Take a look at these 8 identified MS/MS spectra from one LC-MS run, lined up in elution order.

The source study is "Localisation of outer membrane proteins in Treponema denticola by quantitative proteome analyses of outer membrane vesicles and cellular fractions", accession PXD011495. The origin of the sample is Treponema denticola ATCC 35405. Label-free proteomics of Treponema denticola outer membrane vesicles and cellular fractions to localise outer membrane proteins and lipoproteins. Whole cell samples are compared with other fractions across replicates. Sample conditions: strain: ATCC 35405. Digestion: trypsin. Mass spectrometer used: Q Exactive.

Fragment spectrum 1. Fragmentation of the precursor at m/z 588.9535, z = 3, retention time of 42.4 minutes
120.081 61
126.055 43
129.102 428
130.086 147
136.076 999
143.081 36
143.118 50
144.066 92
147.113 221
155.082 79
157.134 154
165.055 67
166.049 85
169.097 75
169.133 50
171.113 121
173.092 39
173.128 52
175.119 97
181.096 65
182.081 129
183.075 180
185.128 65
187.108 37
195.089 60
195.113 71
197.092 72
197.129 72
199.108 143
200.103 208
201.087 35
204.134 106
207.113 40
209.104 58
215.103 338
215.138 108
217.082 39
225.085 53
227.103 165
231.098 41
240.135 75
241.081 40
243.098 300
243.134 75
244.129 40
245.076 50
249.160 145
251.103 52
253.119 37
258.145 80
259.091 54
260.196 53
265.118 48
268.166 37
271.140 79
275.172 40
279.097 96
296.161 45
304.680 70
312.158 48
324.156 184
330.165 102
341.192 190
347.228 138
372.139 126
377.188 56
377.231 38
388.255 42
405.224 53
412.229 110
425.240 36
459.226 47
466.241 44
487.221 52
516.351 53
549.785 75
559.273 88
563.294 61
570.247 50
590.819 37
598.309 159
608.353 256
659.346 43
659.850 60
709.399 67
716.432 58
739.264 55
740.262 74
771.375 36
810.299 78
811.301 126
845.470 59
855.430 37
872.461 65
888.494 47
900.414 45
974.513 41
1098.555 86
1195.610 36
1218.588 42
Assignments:
y1 +K 147.113
y2 +G 204.134
y3 +H 341.192
y4 +A 412.229
y6 +PV 608.353
y6²⁺ 304.680
y7 +T 709.399
y8 +Y 872.461
y10 +PE 1098.555
y10²⁺ 549.785
y11 +P 1195.610
y11²⁺ 598.309
b2 +[+42.0106]-AE 243.098
b3 +E 372.139
y1-H2O 129.102
y1-NH3 130.086
y2-NH3 187.108
y8-NH3 855.430
b2-H2O 225.085
a2 215.103
PVA internal 268.166
PTP internal 296.161
PPE internal 324.156
PVAH internal 405.224
PPEY internal 487.221
imm. Y 136.076
Call: [+42.0106]-AEEPTPPEYTPVAHGK
Est. probability: 85%
Alternatives: another sequence or form (15%)
Calculated mass: 1763.8366 Da
Precursor error: +1.2 ppm
Explained intensity: 45%
Bonds covered: 11 of 15
Organism: Treponema denticola
Measured neutral mass: 1763.839 Da
Order taken from the database: A1-E2, P4-T5, P7-E8, P11-V12

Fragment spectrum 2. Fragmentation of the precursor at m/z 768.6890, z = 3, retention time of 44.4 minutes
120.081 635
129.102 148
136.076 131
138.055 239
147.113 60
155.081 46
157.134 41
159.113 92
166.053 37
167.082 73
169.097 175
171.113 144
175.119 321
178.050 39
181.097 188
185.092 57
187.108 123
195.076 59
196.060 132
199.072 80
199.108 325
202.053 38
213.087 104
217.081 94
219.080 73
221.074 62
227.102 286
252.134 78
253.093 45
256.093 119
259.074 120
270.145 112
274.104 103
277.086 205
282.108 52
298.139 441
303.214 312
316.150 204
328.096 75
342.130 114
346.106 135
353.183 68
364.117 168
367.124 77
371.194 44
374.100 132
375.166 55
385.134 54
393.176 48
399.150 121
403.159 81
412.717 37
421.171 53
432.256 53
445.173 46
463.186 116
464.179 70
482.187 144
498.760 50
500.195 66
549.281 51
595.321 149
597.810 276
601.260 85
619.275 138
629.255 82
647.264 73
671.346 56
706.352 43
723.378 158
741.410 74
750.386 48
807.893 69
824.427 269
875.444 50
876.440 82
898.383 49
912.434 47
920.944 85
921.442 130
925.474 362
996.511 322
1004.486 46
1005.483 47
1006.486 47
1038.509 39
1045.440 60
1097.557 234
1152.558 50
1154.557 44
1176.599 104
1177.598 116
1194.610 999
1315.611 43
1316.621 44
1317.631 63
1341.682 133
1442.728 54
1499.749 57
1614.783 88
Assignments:
y1 +R 175.119
y2 +K 303.214
y3 +E 432.256
y4 +Y 595.321
y5 +Q 723.378
y6 +T 824.427
y6²⁺ 412.717
y7 +T 925.474
y8 +A 996.511
y8²⁺ 498.760
y9 +T 1097.557
y9²⁺ 549.281
y10 +P 1194.610
y10²⁺ 597.810
y11 +F 1341.682
y11²⁺ 671.346
y12 +T 1442.728
y13 +G 1499.749
y14 +D 1614.783
y14²⁺ 807.893
y16²⁺ +PE 920.944
b2 +VS 187.108
b3 +E 316.150
b4 +M[+15.9949] 463.186
y5-NH3 706.352
y10-H2O 1176.599
y16-NH3²⁺ 912.434
b2-H2O 169.097
b3-H2O 298.139
b4-H2O 445.173
b9-CH4SO 898.383
a2 159.113
PT-CO internal 171.113
PT-H2O internal 181.097
SE-H2O internal 199.072
PT internal 199.108
SE internal 217.081
PE internal 227.102
PTA-H2O internal 252.134
DGT-H2O internal 256.093
EM[+15.9949]-H2O internal 259.074
PTA internal 270.145
DGT internal 274.104
EM[+15.9949] internal 277.086
PED internal 342.130
SEM[+15.9949]-H2O internal 346.106
SEM[+15.9949] internal 364.117
PTAT internal 371.194
TQY-H2O internal 375.166
TQY internal 393.176
PEDG internal 399.150
QYE-H2O internal 403.159
QYE internal 421.171
PEDGTF internal 647.264
imm. F 120.081
imm. Y 136.076
y16²⁺ iso1 921.442
y10-H2O iso1 1177.598
Call: VSEM[+15.9949]PEDGTFPTATTQYEKR isolated at M+1
Est. probability: 99%
Calculated mass: 2302.0423 Da
Explained intensity: 75%
Bonds covered: 17 of 19
Organism: Treponema denticola
Measured neutral mass: 2303.045 Da (M+1 peak)
Order taken from the database: V1-S2, P5-E6

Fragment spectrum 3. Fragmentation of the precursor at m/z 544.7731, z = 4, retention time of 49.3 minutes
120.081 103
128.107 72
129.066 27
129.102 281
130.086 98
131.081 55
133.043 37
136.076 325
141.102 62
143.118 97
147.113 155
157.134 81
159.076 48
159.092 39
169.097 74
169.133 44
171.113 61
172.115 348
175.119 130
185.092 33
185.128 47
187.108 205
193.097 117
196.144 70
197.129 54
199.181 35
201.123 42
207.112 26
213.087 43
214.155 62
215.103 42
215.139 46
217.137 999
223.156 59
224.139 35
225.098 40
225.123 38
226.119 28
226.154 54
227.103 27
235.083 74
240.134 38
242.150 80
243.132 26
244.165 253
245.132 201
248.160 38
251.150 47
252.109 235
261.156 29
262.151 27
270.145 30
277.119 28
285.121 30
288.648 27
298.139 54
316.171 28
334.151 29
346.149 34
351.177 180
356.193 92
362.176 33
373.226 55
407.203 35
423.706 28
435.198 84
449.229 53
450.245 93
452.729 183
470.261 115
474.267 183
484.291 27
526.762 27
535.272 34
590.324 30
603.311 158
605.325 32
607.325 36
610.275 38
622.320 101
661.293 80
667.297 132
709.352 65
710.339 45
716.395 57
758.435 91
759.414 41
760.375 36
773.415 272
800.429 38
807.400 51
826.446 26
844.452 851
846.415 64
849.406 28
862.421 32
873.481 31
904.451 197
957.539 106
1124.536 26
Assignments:
y1 +K 147.113
y2 +P 244.165
y3²⁺ +E 187.108
y4 +P 470.261
y5 +H 607.325
y7 +AE 807.400
y8 +P 904.451
y8²⁺ 452.729
y10 +GY 1124.536
b2 +NH 252.109
b3 +V 351.177
b4 +V 450.245
b5 +C[+57.0215] 610.275
b6 +G 667.297
b6²⁺ 334.151
y1-H2O 129.102
y1-NH3 130.086
y2-H2O 226.154
b2-NH3 235.083
b8-H2O 849.406
AIG internal 242.150
PAE internal 298.139
PAEH internal 435.198
PAEHPE internal 661.293
imm. C(cam) 133.043
imm. Y 136.076
Call: NHVVC[+57.0215]GISAIGYPAEHPEPK isolated at M+1
Est. probability: 99%
Calculated mass: 2174.0579 Da
Explained intensity: 33%
Bonds covered: 13 of 19
Organism: Treponema denticola
Measured neutral mass: 2175.063 Da (M+1 peak)
Order taken from the database: N1-H2, I7-I10, G11-Y12, A14-E15

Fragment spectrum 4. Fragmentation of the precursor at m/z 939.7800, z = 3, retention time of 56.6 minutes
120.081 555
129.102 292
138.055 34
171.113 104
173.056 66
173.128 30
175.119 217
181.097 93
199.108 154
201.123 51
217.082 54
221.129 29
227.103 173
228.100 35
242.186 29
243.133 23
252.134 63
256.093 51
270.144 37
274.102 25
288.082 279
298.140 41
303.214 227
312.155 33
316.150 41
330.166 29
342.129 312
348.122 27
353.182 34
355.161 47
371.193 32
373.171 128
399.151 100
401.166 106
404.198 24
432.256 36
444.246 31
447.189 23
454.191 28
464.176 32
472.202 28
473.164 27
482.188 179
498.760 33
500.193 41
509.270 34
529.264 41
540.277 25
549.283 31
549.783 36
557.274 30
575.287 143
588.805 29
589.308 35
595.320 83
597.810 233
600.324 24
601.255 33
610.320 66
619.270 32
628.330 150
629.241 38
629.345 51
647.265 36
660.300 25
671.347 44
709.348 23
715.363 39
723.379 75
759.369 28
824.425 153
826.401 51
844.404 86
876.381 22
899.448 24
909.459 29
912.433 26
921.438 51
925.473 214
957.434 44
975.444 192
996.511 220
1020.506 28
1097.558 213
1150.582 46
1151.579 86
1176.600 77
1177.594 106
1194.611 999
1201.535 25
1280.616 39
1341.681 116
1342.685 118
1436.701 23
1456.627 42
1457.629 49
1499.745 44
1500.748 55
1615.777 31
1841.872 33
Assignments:
y1 +R 175.119
y2 +K 303.214
y3 +E 432.256
y4 +Y 595.320
y5 +Q 723.379
y6 +T 824.425
y7 +T 925.473
y8 +A 996.511
y8²⁺ 498.760
y9 +T 1097.558
y9²⁺ 549.283
y10 +P 1194.611
y10²⁺ 597.810
y11 +F 1341.681
y11²⁺ 671.347
y13 +GT 1499.745
b2 +GD 173.056
b3 +D 288.082
b4 +I 401.166
b5 +K 529.264
b6 +V 628.330
b7 +S 715.363
b8 +E 844.404
b9 +M 975.444
b11 +PE 1201.535
y9-H2O²⁺ 540.277
y10-H2O 1176.600
y10-NH3 1177.594
y10-H2O²⁺ 588.805
y16-NH3²⁺ 912.433
b6-H2O 610.320
b8-H2O 826.401
b9-H2O 957.434
b14-H2O 1456.627
a4 373.171
PT-CO internal 171.113
PT-H2O internal 181.097
PT internal 199.108
SE internal 217.082
PE internal 227.103
IK internal 242.186
PTA-H2O internal 252.134
DGT-H2O internal 256.093
PTA internal 270.144
DGT internal 274.102
VSE-H2O internal 298.140
VSE internal 316.150
PED internal 342.129
SEM internal 348.122
PTAT internal 371.193
PEDG internal 399.151
KVSE internal 444.246
VSEM internal 447.189
PEDGTF internal 647.265
imm. F 120.081
y9²⁺ iso1 549.783
y10-H2O²⁺ iso1 589.308
y11 iso1 1342.685
b14-H2O iso1 1457.629
y13 iso1 1500.748
Call: GDDIKVSEMPEDGTFPTATTQYEKR isolated at M+2
Est. probability: 99%
Calculated mass: 2814.3018 Da
Explained intensity: 78%
Bonds covered: 21 of 24
Organism: Treponema denticola
Measured neutral mass: 2816.318 Da (M+2 peak)
Order taken from the database: G1-D2, P10-E11, G13-T14

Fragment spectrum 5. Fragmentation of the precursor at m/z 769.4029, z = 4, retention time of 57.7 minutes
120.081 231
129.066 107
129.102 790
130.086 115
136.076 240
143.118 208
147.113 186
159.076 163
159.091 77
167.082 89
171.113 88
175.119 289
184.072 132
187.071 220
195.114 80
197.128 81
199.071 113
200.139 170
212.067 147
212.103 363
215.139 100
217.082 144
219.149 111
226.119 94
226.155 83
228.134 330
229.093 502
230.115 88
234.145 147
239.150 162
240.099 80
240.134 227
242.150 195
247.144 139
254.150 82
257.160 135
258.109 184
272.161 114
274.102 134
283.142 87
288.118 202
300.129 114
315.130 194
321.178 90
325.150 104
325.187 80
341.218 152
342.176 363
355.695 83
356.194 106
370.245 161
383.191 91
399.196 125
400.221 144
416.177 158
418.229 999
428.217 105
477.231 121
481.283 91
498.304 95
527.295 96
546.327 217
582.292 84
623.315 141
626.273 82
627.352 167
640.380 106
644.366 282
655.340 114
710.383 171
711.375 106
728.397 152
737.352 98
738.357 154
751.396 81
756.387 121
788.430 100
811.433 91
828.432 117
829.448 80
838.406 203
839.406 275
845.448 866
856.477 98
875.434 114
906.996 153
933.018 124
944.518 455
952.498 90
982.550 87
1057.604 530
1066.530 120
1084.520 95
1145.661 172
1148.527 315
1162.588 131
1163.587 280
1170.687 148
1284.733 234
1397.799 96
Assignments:
y1 +K 147.113
y2 +S 234.145
y3 +S 321.178
y4 +P 418.229
y5 +K 546.327
y7 +NQ 788.430
y8 +G 845.448
y9 +V 944.518
y10 +L 1057.604
y11 +I 1170.687
y12 +N 1284.733
y13 +L 1397.799
y16²⁺ +GEQ 856.477
y17²⁺ +T 906.996
b2 +KQ 257.160
b3 +L 370.245
b4 +Q 498.304
b5 +E 627.352
b6 +T 728.397
b7 +M[+15.9949] 875.434
b10 +SEG 1148.527
y1-H2O 129.102
y1-NH3 130.086
y4-H2O 400.221
y8-NH3 828.432
b2-H2O 239.150
b2-NH3 240.134
b2-H2O²⁺ 120.081
b4-NH3 481.283
b6-H2O 710.383
b6-NH3 711.375
b6-H2O²⁺ 355.695
b7-CH4SO 811.433
GIT-H2O internal 254.150
GIT internal 272.161
SEG internal 274.102
TGE internal 288.118
GNQ internal 300.129
GEQ internal 315.130
LNI internal 341.218
QLN internal 356.194
VGNQ internal 399.196
TGEQ internal 416.177
GEQL internal 428.217
Call: KQLQETM[+15.9949]SEGITGEQLNILVGNQKPSSK isolated at M+1
Est. probability: 99%
Calculated mass: 3072.5761 Da
Explained intensity: 52%
Bonds covered: 21 of 27
Organism: Treponema denticola
Measured neutral mass: 3073.582 Da (M+1 peak)
Order taken from the database: K1-Q2, S8-G10, G13-Q15, N22-Q23

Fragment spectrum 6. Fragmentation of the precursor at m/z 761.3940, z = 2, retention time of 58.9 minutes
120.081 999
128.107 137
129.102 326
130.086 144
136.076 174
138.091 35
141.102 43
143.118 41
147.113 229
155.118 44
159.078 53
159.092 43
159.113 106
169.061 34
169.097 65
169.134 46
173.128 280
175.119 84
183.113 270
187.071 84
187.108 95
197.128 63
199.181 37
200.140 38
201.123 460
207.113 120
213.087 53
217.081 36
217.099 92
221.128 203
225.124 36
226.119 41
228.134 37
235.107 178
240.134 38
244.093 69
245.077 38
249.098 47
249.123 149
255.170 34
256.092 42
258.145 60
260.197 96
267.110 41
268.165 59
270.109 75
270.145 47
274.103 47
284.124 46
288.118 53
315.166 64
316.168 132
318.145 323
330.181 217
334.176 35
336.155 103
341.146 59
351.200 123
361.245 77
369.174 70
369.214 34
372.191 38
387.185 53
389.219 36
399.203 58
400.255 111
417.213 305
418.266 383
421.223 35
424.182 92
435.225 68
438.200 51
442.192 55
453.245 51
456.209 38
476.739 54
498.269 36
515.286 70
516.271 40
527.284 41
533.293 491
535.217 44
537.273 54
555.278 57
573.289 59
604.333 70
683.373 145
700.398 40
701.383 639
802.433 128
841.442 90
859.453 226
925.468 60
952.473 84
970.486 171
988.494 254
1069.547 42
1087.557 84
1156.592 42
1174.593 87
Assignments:
y1 +K 147.113
y2 +L 260.197
y3 +T 361.245
y4 +G 418.266
y5 +N[+0.9840] 533.293
y6 +A 604.333
y7 +P 701.383
y8 +T 802.433
y9 +G 859.453
y10 +E 988.494
y11 +V 1087.557
y12 +S 1174.593
b2 +VT 201.123
b4 +FS 435.225
y1-H2O 129.102
y1-NH3 130.086
y4-H2O 400.255
y5-H2O 515.286
y5-NH3 516.271
y7-H2O 683.373
y9-H2O 841.442
y9-H2O²⁺ 421.223
y10-H2O 970.486
y11-H2O 1069.547
y12-H2O 1156.592
b2-H2O 183.113
b3-H2O 330.181
b4-H2O 417.213
a2 173.128
PA-CO internal 141.102
GT internal 159.078
SV-CO internal 159.113
EG-H2O internal 169.061
PA internal 169.097
EG internal 187.071
SV internal 187.108
FS-CO internal 207.113
FS-H2O internal 217.099
TF-CO internal 221.128
FS internal 235.107
AN[+0.9840]G internal 244.093
TF internal 249.123
N[+0.9840]GT-H2O internal 256.092
EGT-H2O internal 270.109
TPA internal 270.145
N[+0.9840]GT internal 274.103
PAN[+0.9840] internal 284.124
EGT internal 288.118
FSV-H2O internal 316.168
TFS-H2O internal 318.145
FSV internal 334.176
TFS internal 336.155
PAN[+0.9840]G internal 341.146
VEGT internal 387.185
PAN[+0.9840]GT internal 442.192
PAN[+0.9840]GTL internal 555.278
imm. F 120.081
Call: VTFSVEGTPAN[+0.9840]GTLK
Est. probability: 99%
Calculated mass: 1520.7722 Da
Precursor error: +0.8 ppm
Explained intensity: 79%
Bonds covered: 13 of 14
Organism: Treponema denticola
Measured neutral mass: 1520.773 Da
Order taken from the database: V1-T2

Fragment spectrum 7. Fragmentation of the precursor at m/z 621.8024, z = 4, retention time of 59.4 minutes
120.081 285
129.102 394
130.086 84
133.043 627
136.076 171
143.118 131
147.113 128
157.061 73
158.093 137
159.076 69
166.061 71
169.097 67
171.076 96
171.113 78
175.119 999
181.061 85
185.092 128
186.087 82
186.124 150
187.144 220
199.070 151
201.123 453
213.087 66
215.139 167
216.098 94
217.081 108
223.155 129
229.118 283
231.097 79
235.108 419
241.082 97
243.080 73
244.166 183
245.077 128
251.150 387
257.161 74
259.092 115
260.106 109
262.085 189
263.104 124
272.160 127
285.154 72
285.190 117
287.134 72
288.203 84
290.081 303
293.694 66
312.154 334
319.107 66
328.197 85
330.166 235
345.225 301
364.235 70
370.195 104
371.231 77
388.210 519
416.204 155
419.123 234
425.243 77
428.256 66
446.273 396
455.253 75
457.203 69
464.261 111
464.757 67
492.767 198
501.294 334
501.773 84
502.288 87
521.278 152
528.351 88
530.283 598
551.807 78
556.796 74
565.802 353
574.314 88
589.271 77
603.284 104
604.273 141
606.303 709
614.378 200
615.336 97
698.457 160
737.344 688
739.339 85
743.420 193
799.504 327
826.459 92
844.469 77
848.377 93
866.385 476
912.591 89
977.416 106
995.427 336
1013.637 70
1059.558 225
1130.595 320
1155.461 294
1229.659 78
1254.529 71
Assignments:
y1 +R 175.119
y2 +I 288.203
y3 +G 345.225
y4 +T 446.273
y5 +C[+57.0215] 606.303
y6 +M 737.344
y7 +E 866.385
y8 +E 995.427
y9 +C[+57.0215] 1155.461
y10 +V 1254.529
b2 +IH 251.150
b3 +H 388.210
b4 +I 501.294
b5 +I 614.378
b6 +E 743.420
b7 +T 844.469
b9²⁺ +TG 501.773
b10 +G 1059.558
b10²⁺ 530.283
b11 +A 1130.595
b11²⁺ 565.802
b12 +V 1229.659
b12²⁺ 615.336
y1-NH3 158.093
y3-NH3 328.197
y7-H2O 848.377
y8-H2O 977.416
b3-H2O 370.195
b7-H2O 826.459
b8-H2O²⁺ 464.261
b9-H2O²⁺ 492.767
b10-H2O²⁺ 521.278
b11-H2O²⁺ 556.796
a2 223.155
AV-CO internal 143.118
TG internal 159.076
AV internal 171.113
GGA internal 186.087
ET-H2O internal 213.087
TGG internal 216.098
ET internal 231.097
EE-H2O internal 241.082
EE internal 259.092
VC[+57.0215] internal 260.106
C[+57.0215]T internal 262.085
TGI internal 272.160
GGAV internal 285.154
TGGA internal 287.134
C[+57.0215]E internal 290.081
C[+57.0215]TG internal 319.107
HII internal 364.235
C[+57.0215]EE internal 419.123
imm. C(cam) 133.043
Call: IHHIIETTGGAVVC[+57.0215]EEMC[+57.0215]TGIR isolated at M+1
Est. probability: 99%
Calculated mass: 2482.1767 Da
Explained intensity: 63%
Bonds covered: 19 of 21
Organism: Treponema denticola
Measured neutral mass: 2483.180 Da (M+1 peak)
Order taken from the database: I1-H2, T8-G9

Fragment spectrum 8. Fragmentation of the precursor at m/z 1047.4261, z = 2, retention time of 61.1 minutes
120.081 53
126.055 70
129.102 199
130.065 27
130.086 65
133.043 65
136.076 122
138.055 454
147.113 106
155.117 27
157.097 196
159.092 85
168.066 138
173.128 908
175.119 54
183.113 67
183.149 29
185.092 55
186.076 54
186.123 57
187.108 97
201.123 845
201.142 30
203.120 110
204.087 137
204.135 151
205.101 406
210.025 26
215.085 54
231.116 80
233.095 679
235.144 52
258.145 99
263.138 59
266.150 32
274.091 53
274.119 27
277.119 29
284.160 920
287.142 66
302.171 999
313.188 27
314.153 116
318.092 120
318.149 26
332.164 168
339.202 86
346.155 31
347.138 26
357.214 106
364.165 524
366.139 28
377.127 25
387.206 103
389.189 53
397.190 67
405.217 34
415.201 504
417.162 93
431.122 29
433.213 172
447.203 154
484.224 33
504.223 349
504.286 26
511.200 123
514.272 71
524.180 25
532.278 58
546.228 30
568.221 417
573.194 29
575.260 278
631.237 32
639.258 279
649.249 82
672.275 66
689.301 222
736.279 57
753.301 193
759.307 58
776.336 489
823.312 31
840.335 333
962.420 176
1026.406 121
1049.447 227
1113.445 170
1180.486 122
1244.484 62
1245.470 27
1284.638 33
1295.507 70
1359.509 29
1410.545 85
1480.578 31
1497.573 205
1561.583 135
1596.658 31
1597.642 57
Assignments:
y1 +K 147.113
y2 +G 204.135
y3 +C[+57.0215] 364.165
y4 +M[+15.9949] 511.200
y5 +G 568.221
y6 +A 639.258
y7 +N 753.301
y8 +S 840.335
y9 +W 1026.406
y10 +S 1113.445
y11 +M 1244.484
y12 +D 1359.509
y14 +SD 1561.583
b2 +TV 201.123
b3 +T 302.171
b4 +M 433.213
b5 +V 532.278
y1-H2O 129.102
y1-NH3 130.086
y2-H2O 186.123
y2-NH3 187.108
y3-H2O 346.155
y3-NH3 347.138
y4-CH4SO 447.203
y5-CH4SO 504.223
y6-CH4SO 575.260
y7-CH4SO 689.301
y7-NH3 736.279
y8-CH4SO 776.336
y8-NH3 823.312
y9-CH4SO 962.420
y10-CH4SO 1049.447
y11-CH4SO 1180.486
y12-CH4SO 1295.507
y13-CH4SO 1410.545
y14-CH4SO 1497.573
b2-H2O 183.113
b3-H2O 284.160
b4-H2O 415.201
b5-H2O 514.272
a2 173.128
a4 405.217
a5 504.286
MV-CO internal 203.120
TM-CO internal 205.101
TM-H2O internal 215.085
MV internal 231.116
TM internal 233.095
SW internal 274.119
VTM-H2O internal 314.153
SDD internal 318.092
MVS internal 318.149
VTM internal 332.164
VSDD internal 417.162
imm. C(cam) 133.043
imm. W 159.092
Call: TVTMVSDDMSWSNAGM[+15.9949]C[+57.0215]GK isolated at M+1
Est. probability: 99%
Calculated mass: 2091.8370 Da
Explained intensity: 81%
Bonds covered: 16 of 18
Organism: Treponema denticola
Measured neutral mass: 2092.838 Da (M+1 peak)
Order taken from the database: T1-V2, S6-D7